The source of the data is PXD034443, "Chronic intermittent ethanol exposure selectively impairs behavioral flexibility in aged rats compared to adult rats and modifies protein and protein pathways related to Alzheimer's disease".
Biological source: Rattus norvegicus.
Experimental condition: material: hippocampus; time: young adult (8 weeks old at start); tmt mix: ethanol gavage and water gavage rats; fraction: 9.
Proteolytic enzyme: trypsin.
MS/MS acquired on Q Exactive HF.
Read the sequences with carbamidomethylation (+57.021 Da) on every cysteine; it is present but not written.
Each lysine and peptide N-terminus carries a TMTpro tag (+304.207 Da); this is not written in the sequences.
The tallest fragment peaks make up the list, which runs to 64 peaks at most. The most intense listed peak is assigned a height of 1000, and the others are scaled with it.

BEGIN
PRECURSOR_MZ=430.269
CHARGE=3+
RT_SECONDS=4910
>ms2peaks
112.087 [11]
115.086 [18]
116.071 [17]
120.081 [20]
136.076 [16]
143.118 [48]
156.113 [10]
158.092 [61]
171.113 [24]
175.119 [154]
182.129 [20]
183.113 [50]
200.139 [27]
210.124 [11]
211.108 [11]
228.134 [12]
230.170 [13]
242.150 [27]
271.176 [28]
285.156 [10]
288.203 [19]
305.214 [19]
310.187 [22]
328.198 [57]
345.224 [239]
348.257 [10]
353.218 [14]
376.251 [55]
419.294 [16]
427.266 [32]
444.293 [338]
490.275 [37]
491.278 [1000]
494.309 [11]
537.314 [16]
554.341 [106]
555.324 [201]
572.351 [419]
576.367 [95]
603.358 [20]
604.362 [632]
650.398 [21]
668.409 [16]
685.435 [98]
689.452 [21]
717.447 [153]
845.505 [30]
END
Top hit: ADILQVGLR (0.99)
Chemical formula: C51[13C]7H102N14[15N]2O16
Calculated mass: 1287.7835 Da
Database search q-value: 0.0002
Protein's organism: Rattus norvegicus
Precursor neutral mass: 1287.785 Da
Labelled peaks: {"y1": 175.119, "y2": 288.203, "y3": 345.224, "y4": 444.293, "y5": 572.351, "y6": 685.435, "b1": 376.251, "b2": 491.278, "b3": 604.362, "b4": 717.447, "b5": 845.505, "y1-NH3": 158.092, "y2-NH3": 271.176, "y3-NH3": 328.198, "y4-NH3": 427.266, "y5-NH3": 555.324, "y6-NH3": 668.409, "a1": 348.257, "a3": 576.367, "a4": 689.452, "internal-GL-CO": 143.118, "internal-GL": 171.113, "internal-QV-CO": 200.139, "internal-QV": 228.134, "internal-LQ": 242.150, "internal-QVG": 285.156, "immonium R-NH3": 112.087, "tag ion": 305.214}